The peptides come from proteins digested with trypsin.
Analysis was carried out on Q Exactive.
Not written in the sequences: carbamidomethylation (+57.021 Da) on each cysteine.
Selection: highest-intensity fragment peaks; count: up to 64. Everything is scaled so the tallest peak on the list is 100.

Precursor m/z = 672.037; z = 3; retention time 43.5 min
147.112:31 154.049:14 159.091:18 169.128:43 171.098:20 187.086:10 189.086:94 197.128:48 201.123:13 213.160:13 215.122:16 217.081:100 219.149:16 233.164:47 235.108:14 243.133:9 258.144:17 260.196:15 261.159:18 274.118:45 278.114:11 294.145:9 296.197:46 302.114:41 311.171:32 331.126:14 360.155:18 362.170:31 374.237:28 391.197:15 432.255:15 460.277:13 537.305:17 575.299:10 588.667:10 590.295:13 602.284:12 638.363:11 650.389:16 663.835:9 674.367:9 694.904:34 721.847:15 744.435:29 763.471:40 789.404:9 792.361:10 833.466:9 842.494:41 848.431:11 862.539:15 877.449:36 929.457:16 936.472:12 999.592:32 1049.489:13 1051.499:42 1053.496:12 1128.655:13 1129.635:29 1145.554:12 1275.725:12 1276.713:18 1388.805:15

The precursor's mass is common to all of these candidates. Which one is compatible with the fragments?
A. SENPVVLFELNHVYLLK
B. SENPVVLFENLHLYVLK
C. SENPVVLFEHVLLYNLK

The answer is SENPVVLFEHVLLYNLK, option C.

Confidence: confident
Interpreted peaks:
  217.081 b2
  189.086 a2
  296.197 int PVV
  842.494 y14^2
  763.471 y6
  694.904 y11^2
  311.171 int NPV
  999.592 y8
  147.112 y1
  744.435 y12^2
  374.237 y3
  537.305 y4
  650.389 y5
  862.539 y7
  1388.805 y11
  391.197 int LYN
  260.196 y2
  331.126 b3
  1128.655 y9
  1275.725 y10
  638.363 y10^2